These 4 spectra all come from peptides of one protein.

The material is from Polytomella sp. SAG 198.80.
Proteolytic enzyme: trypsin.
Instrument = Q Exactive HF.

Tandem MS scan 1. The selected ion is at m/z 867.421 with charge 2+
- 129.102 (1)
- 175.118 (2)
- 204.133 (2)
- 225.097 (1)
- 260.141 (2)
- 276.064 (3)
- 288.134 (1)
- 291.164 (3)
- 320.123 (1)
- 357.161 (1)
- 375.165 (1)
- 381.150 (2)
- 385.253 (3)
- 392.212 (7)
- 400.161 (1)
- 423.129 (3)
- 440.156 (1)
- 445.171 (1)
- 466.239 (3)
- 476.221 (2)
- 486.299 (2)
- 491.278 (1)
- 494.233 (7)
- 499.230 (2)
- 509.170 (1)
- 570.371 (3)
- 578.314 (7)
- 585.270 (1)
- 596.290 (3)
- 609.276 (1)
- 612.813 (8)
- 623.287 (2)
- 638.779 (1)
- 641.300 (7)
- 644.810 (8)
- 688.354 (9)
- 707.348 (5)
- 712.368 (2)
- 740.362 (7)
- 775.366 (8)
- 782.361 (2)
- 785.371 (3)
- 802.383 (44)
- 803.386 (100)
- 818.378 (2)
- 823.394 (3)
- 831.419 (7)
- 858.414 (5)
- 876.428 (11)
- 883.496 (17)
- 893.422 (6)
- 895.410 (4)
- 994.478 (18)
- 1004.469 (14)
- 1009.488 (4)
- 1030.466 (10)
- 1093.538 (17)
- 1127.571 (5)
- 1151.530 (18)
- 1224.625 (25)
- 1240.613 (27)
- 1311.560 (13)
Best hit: LGAN[Deamidated]HFVTWESVTSGK
Posterior probability: 0.95
Marked peaks:
- 129.102 (1) "y1-H2O"
- 175.118 (2) "?"
- 204.133 (2) "y2"
- 225.097 (1) "?"
- 260.141 (2) "?"
- 276.064 (3) "?"
- 288.134 (1) "?"
- 291.164 (3) "y3"
- 320.123 (1) "?"
- 357.161 (1) "?"
- 375.165 (1) "?"
- 381.150 (2) "internal-GAN[Deamidated]H"
- 385.253 (3) "?"
- 392.212 (7) "y4"
- 400.161 (1) "internal-N[Deamidated]HF"
- 423.129 (3) "?"
- 440.156 (1) "?"
- 445.171 (1) "?"
- 466.239 (3) "a5"
- 476.221 (2) "b5-H2O"
- 486.299 (2) "?"
- 491.278 (1) "y5"
- 494.233 (7) "b5"
- 499.230 (2) "internal-N[Deamidated]HFV"
- 509.170 (1) "?"
- 570.371 (3) "?"
- 578.314 (7) "y6"
- 585.270 (1) "?"
- 596.290 (3) "?"
- 609.276 (1) "?"
- 612.813 (8) "?"
- 623.287 (2) "b6-H2O"
- 638.779 (1) "?"
- 641.300 (7) "b6"
- 644.810 (8) "?"
- 688.354 (9) "?"
- 707.348 (5) "y7"
- 712.368 (2) "a7"
- 740.362 (7) "b7"
- 775.366 (8) "?"
- 782.361 (2) "y14^2+"
- 785.371 (3) "b15-H2O^2+"
- 802.383 (44) "?"
- 803.386 (100) "?"
- 818.378 (2) "?"
- 823.394 (3) "b8-H2O"
- 831.419 (7) "?"
- 858.414 (5) "precursor-H2O^2+"
- 876.428 (11) "?"
- 883.496 (17) "?"
- 893.422 (6) "y8"
- 895.410 (4) "?"
- 994.478 (18) "y9"
- 1004.469 (14) "?"
- 1009.488 (4) "b9-H2O"
- 1030.466 (10) "?"
- 1093.538 (17) "y10"
- 1127.571 (5) "?"
- 1151.530 (18) "?"
- 1224.625 (25) "?"
- 1240.613 (27) "y11"
- 1311.560 (13) "?"

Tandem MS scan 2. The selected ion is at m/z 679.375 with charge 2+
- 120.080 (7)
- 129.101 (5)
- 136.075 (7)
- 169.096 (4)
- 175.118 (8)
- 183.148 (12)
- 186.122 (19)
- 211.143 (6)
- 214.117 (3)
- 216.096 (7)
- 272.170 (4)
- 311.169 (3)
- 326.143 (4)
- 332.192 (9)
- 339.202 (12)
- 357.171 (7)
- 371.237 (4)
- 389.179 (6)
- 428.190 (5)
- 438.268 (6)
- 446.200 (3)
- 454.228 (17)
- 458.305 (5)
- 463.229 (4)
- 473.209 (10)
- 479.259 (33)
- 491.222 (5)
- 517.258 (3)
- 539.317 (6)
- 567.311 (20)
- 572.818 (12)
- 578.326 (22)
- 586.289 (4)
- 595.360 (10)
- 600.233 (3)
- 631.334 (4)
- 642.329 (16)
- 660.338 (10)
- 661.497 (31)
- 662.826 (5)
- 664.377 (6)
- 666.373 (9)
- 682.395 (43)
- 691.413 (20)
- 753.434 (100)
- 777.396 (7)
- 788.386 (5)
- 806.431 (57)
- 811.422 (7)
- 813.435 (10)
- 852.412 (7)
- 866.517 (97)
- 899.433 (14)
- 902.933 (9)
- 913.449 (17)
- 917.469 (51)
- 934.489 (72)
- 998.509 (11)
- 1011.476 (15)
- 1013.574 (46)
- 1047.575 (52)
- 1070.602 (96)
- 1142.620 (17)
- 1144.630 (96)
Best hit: NVPLQDLVFGQK
Posterior probability: 0.99
Marked peaks:
- 120.080 (7) "imm F"
- 129.101 (5) "y1-H2O"
- 136.075 (7) "?"
- 169.096 (4) "?"
- 175.118 (8) "?"
- 183.148 (12) "?"
- 186.122 (19) "a2"
- 211.143 (6) "?"
- 214.117 (3) "b2"
- 216.096 (7) "?"
- 272.170 (4) "?"
- 311.169 (3) "b3"
- 326.143 (4) "?"
- 332.192 (9) "y3"
- 339.202 (12) "internal-PLQ"
- 357.171 (7) "?"
- 371.237 (4) "?"
- 389.179 (6) "?"
- 428.190 (5) "?"
- 438.268 (6) "internal-VPLQ"
- 446.200 (3) "?"
- 454.228 (17) "internal-PLQD"
- 458.305 (5) "?"
- 463.229 (4) "?"
- 473.209 (10) "?"
- 479.259 (33) "y4"
- 491.222 (5) "?"
- 517.258 (3) "?"
- 539.317 (6) "?"
- 567.311 (20) "internal-PLQDL"
- 572.818 (12) "y10^2+"
- 578.326 (22) "y5"
- 586.289 (4) "?"
- 595.360 (10) "?"
- 600.233 (3) "?"
- 631.334 (4) "?"
- 642.329 (16) "?"
- 660.338 (10) "?"
- 661.497 (31) "?"
- 662.826 (5) "?"
- 664.377 (6) "?"
- 666.373 (9) "internal-PLQDLV"
- 682.395 (43) "?"
- 691.413 (20) "y6"
- 753.434 (100) "?"
- 777.396 (7) "?"
- 788.386 (5) "?"
- 806.431 (57) "y7"
- 811.422 (7) "?"
- 813.435 (10) "?"
- 852.412 (7) "?"
- 866.517 (97) "?"
- 899.433 (14) "?"
- 902.933 (9) "?"
- 913.449 (17) "?"
- 917.469 (51) "y8-NH3"
- 934.489 (72) "y8"
- 998.509 (11) "?"
- 1011.476 (15) "?"
- 1013.574 (46) "?"
- 1047.575 (52) "y9"
- 1070.602 (96) "?"
- 1142.620 (17) "?"
- 1144.630 (96) "y10"

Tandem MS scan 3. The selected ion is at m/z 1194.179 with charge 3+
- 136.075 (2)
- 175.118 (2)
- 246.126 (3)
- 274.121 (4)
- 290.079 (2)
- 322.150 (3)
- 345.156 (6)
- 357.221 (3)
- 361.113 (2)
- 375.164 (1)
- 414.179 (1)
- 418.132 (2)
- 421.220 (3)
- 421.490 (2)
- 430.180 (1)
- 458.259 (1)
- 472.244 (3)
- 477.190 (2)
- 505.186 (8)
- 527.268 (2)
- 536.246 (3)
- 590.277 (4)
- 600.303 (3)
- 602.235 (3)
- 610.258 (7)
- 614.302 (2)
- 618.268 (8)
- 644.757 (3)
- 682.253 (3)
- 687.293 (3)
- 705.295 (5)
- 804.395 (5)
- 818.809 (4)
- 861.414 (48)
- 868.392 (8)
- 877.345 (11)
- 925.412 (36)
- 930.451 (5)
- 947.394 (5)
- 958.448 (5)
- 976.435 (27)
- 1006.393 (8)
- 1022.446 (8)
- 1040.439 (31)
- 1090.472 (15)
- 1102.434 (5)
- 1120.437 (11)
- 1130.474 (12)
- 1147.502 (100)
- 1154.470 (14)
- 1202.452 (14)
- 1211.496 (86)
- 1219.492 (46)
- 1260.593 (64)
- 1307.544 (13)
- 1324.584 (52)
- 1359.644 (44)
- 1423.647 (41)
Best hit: C[Carbamidomethyl]LAC[Carbamidomethyl]LSGDENVC[Carbamidomethyl]EAGYTGSIVLGNN[Deamidated]GGFQDVM[Oxidation]R
Posterior probability: 0.99
Marked peaks:
- 136.075 (2) "imm Y"
- 175.118 (2) "y1"
- 246.126 (3) "a2"
- 274.121 (4) "b2"
- 290.079 (2) "internal-C[Carbamidomethyl]E"
- 322.150 (3) "y2"
- 345.156 (6) "b3"
- 357.221 (3) "y3-CH4SO"
- 361.113 (2) "internal-C[Carbamidomethyl]EA"
- 375.164 (1) "?"
- 414.179 (1) "?"
- 418.132 (2) "?"
- 421.220 (3) "y3"
- 421.490 (2) "?"
- 430.180 (1) "?"
- 458.259 (1) "?"
- 472.244 (3) "y4-CH4SO"
- 477.190 (2) "a4"
- 505.186 (8) "b4"
- 527.268 (2) "?"
- 536.246 (3) "y4"
- 590.277 (4) "a5"
- 600.303 (3) "y5-CH4SO"
- 602.235 (3) "?"
- 610.258 (7) "?"
- 614.302 (2) "?"
- 618.268 (8) "b5"
- 644.757 (3) "?"
- 682.253 (3) "?"
- 687.293 (3) "b6-H2O"
- 705.295 (5) "b6"
- 804.395 (5) "y7-CH4SO"
- 818.809 (4) "?"
- 861.414 (48) "y8-CH4SO"
- 868.392 (8) "y7"
- 877.345 (11) "b8"
- 925.412 (36) "y8"
- 930.451 (5) "?"
- 947.394 (5) "?"
- 958.448 (5) "?"
- 976.435 (27) "y9-CH4SO"
- 1006.393 (8) "b9"
- 1022.446 (8) "?"
- 1040.439 (31) "y9"
- 1090.472 (15) "?"
- 1102.434 (5) "b10-H2O"
- 1120.437 (11) "b10"
- 1130.474 (12) "?"
- 1147.502 (100) "y11-CH4SO"
- 1154.470 (14) "y10"
- 1202.452 (14) "?"
- 1211.496 (86) "y11"
- 1219.492 (46) "b11"
- 1260.593 (64) "y12-CH4SO"
- 1307.544 (13) "y12-NH3"
- 1324.584 (52) "y12"
- 1359.644 (44) "?"
- 1423.647 (41) "y13"

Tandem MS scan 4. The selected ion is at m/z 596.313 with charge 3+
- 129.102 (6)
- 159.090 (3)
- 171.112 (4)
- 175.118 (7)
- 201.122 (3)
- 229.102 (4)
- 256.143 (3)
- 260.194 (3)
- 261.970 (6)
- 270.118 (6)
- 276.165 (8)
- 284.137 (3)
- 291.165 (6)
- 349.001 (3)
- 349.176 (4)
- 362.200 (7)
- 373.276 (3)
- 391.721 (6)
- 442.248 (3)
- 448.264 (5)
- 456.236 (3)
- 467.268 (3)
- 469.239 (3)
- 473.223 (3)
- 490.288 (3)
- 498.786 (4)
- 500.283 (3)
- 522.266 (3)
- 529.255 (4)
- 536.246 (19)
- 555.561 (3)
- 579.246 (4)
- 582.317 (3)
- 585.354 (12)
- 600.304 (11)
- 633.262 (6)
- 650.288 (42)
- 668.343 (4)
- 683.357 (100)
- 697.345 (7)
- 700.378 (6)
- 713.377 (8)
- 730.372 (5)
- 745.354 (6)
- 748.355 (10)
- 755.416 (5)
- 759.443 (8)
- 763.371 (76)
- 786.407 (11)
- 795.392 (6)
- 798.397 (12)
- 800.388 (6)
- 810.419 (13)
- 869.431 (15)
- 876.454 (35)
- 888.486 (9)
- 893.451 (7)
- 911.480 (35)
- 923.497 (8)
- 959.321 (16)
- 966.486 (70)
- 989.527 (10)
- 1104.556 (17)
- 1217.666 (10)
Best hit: TPAGDKLDLILNC[Propionamide]ASGK
Posterior probability: 0.90
Marked peaks:
- 129.102 (6) "y1-H2O"
- 159.090 (3) "?"
- 171.112 (4) "a2"
- 175.118 (7) "?"
- 201.122 (3) "?"
- 229.102 (4) "?"
- 256.143 (3) "?"
- 260.194 (3) "?"
- 261.970 (6) "?"
- 270.118 (6) "?"
- 276.165 (8) "?"
- 284.137 (3) "?"
- 291.165 (6) "y3"
- 349.001 (3) "?"
- 349.176 (4) "?"
- 362.200 (7) "y4"
- 373.276 (3) "?"
- 391.721 (6) "?"
- 442.248 (3) "?"
- 448.264 (5) "?"
- 456.236 (3) "b9^2+"
- 467.268 (3) "?"
- 469.239 (3) "internal-PAGDK"
- 473.223 (3) "?"
- 490.288 (3) "?"
- 498.786 (4) "?"
- 500.283 (3) "?"
- 522.266 (3) "?"
- 529.255 (4) "?"
- 536.246 (19) "y5"
- 555.561 (3) "?"
- 579.246 (4) "?"
- 582.317 (3) "internal-PAGDKL"
- 585.354 (12) "?"
- 600.304 (11) "?"
- 633.262 (6) "y6-NH3"
- 650.288 (42) "y6"
- 668.343 (4) "?"
- 683.357 (100) "b7"
- 697.345 (7) "?"
- 700.378 (6) "?"
- 713.377 (8) "b13^2+"
- 730.372 (5) "?"
- 745.354 (6) "y7-H2O"
- 748.355 (10) "?"
- 755.416 (5) "?"
- 759.443 (8) "?"
- 763.371 (76) "y7"
- 786.407 (11) "y15-NH3^2+"
- 795.392 (6) "?"
- 798.397 (12) "b8"
- 800.388 (6) "?"
- 810.419 (13) "?"
- 869.431 (15) "?"
- 876.454 (35) "y8"
- 888.486 (9) "?"
- 893.451 (7) "b9-H2O"
- 911.480 (35) "b9"
- 923.497 (8) "?"
- 959.321 (16) "?"
- 966.486 (70) "?"
- 989.527 (10) "y9"
- 1104.556 (17) "y10"
- 1217.666 (10) "y11"

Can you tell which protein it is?
Enoyl reductase (ER) domain-containing protein (PPAR00522_LOCUS15430, A0A7S0VAU5, Polytomella parva).

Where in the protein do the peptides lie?
CLACLSGDENVCEAGYTGSIVLGNNGGFQDVMR (177-209), LGANHFVTWESVTSGK (291-306), TPAGDKLDLILNCASGK (307-323), NVPLQDLVFGQK (352-363).

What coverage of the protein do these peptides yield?
78 of 425 residues; coverage 18%.